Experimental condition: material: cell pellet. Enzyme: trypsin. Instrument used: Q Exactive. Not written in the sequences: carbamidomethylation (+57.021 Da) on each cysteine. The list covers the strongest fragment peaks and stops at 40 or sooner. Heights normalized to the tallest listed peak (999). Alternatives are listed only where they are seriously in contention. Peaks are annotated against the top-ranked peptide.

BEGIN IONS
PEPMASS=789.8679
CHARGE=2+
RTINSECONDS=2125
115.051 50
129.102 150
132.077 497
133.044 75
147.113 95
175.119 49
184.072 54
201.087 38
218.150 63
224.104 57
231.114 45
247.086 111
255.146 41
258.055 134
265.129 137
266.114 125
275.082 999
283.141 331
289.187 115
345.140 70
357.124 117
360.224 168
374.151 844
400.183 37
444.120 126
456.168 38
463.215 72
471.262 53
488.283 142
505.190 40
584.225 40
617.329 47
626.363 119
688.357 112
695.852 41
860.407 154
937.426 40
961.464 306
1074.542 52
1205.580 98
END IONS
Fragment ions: {"147.113": "y1", "218.150": "y2", "289.187": "y3", "360.224": "y4", "488.283": "y5", "617.329": "y6", "688.357": "y7", "860.407": "y9", "961.464": "y10", "1074.542": "y11", "1205.580": "y12", "275.082": "b2", "374.151": "b3", "505.190": "b4", "129.102": "y1-H2O", "471.262": "y5-NH3", "258.055": "b2-NH3", "357.124": "b3-NH3", "247.086": "a2", "201.087": "internal AE", "231.114": "internal VM", "345.140": "internal TGDA", "400.183": "internal AEQA", "133.044": "imm. C(cam)"}
Interpretation: NCVMITGDAEQAAAK
Probability correct: 0.99
Mods: only the fixed ones
Elemental formula: C63H107N19O24S2
Calculated monoisotopic mass: 1577.7178 Da
Cleavages seen: 12 of 14
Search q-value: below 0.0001
Source protein: P-type Zn(2+) transporter (HMPREF9195_00295, A0AA87NNL1)
Neutral mass: 1577.721 Da
Order not shown by the fragments: N1-C2, G7-D8